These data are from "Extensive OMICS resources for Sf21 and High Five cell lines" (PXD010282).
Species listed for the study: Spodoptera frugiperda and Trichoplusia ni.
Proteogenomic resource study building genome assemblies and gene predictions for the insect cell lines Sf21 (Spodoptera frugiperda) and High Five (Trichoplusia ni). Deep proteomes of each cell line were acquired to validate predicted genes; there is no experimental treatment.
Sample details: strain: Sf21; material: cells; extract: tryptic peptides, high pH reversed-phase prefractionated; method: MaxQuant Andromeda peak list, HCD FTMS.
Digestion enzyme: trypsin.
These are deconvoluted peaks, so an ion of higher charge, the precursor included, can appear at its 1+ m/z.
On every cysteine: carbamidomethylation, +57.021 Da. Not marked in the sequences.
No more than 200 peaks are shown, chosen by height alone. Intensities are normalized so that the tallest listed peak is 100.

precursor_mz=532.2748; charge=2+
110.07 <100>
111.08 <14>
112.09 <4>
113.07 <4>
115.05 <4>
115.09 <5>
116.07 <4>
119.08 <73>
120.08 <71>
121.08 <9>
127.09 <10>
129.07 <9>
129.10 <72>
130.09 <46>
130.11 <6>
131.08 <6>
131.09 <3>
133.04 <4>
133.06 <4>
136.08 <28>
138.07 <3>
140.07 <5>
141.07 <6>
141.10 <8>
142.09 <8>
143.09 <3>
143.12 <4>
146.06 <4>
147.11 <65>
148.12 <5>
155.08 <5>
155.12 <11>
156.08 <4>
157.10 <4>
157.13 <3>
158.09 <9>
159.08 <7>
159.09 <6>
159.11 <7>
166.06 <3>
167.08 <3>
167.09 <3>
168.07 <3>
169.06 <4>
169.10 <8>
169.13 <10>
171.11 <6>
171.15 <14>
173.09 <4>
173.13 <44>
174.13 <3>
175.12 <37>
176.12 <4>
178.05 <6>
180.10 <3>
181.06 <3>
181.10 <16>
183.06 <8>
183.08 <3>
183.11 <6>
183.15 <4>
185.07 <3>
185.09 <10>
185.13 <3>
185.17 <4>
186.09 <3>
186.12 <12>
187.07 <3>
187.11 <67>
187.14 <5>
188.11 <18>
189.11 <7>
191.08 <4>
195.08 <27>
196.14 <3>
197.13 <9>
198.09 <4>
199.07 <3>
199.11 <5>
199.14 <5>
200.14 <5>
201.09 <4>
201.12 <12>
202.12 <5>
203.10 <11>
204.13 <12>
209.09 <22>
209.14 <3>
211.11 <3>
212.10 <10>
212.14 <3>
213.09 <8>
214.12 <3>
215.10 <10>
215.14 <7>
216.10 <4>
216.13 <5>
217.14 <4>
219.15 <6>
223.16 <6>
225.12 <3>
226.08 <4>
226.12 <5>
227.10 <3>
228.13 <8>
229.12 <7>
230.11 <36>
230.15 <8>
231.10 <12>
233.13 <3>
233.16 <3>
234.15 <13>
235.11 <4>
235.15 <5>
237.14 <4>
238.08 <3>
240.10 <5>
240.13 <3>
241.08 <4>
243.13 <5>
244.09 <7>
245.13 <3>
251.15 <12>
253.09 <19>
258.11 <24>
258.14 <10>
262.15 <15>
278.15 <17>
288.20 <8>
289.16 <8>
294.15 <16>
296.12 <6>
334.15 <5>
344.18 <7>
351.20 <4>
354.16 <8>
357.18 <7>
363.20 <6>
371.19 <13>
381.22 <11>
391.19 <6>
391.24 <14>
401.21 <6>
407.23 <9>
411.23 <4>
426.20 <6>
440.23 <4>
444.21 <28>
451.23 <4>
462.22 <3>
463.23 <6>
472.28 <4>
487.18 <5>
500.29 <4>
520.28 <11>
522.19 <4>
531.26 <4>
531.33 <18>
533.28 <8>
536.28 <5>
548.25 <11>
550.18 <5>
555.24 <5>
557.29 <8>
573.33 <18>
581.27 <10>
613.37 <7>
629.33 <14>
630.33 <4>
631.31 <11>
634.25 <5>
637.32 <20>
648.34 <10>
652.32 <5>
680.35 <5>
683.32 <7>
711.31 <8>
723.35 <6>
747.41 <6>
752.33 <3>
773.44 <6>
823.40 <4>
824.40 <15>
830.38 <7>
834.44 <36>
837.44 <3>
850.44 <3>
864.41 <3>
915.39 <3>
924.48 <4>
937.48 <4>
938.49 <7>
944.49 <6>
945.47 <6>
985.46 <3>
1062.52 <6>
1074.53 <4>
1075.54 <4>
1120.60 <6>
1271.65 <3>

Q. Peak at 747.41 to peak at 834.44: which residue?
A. Peak-to-peak difference 87.03; matches serine (S), residue mass 87.03.

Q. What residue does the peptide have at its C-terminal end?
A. The residue is lysine (K).

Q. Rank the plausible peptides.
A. {"TQSVQELMK": "confident, 99%"}

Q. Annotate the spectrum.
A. 147.11: y1+ +K; 278.15: y2+ +M; 391.24: y3+ +L; 520.28: y4+ +E; 648.34: y5+ +Q; 747.41: y6+ +V; 834.44: y7+ +S; 230.11: b2+ +TQ; 129.10: y1-H2O+; 130.09: y1-NH3+; 631.31: y5-NH3+; 944.49: y8-H2O+; 945.47: y8-NH3+; 212.10: b2-H2O+; 213.09: b2-NH3+; 202.12: a2+; 130.11: y1-H2O+ 13C; 131.09: y1-NH3+ 13C; 148.12: y1+ 13C

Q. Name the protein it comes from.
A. NAD(+) kinase (LOC118280033, A0A9R0F428, Spodoptera frugiperda), residues 361 to 369; it is shared, with other genes numbering 2.